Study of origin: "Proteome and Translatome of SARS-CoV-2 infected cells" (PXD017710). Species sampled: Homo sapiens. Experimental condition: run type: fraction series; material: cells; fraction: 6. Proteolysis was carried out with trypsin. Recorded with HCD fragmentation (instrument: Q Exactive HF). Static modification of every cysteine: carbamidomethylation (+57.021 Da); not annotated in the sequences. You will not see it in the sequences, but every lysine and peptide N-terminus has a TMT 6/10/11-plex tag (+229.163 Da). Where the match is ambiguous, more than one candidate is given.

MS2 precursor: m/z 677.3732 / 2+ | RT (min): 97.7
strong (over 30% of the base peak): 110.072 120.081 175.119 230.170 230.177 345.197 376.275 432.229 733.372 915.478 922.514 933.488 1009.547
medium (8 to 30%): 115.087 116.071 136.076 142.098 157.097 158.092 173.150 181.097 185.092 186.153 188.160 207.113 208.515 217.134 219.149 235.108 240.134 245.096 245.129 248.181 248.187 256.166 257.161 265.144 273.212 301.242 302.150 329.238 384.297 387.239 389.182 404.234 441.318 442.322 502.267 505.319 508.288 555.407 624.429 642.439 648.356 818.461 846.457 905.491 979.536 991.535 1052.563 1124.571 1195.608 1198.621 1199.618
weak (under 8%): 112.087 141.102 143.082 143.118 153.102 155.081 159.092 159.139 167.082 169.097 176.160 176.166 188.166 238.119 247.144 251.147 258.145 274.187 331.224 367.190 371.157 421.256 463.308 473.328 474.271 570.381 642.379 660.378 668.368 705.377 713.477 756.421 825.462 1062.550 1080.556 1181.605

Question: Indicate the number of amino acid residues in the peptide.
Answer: Number of residues: 10.

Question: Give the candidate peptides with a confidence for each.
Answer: DSPFGLSFVR [99%]

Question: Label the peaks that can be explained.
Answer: 120.081 immonium F, 230.170 tag ion, 1009.547 y9, 733.372 b5, 175.119 y1, 345.197 b1, 432.229 b2, 922.514 y8, 933.488 b7, 915.478 b7-H2O, 404.234 a2, 846.457 b6, 158.092 y1-NH3, 302.150 internal PFG, 257.161 y2-NH3, 818.461 a6, 219.149 internal FV-CO, 905.491 y8-NH3, 235.108 internal SF, 991.535 y9-H2O, 217.134 internal PF-CO, 508.288 y4, 1052.563 a8, 389.182 internal SPFG, 157.097 internal SP-CO, 240.134 internal GLS-H2O, 207.113 internal SF-CO, 185.092 internal SP, 502.267 internal PFGLS, 245.129 internal PF, 167.082 internal SP-H2O, 274.187 y2, 112.087 immonium R-NH3, 825.462 y7, 1080.556 b8, 705.377 a5, 258.145 internal GLS, 668.368 p-H2O²⁺, 1062.550 b8-H2O, 660.378 y6-H2O, 421.256 y3, 247.144 internal FV

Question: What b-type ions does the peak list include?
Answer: b1, b2, b5, b6, b7 and b8.

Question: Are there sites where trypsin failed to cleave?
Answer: No.

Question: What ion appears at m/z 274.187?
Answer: Assignment for m/z 274.187: y2, i.e. the last 2 residues (VR), charge 1+.

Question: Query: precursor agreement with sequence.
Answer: Using the theoretical m/z of 677.3718, one obtains an error of +2.0 ppm.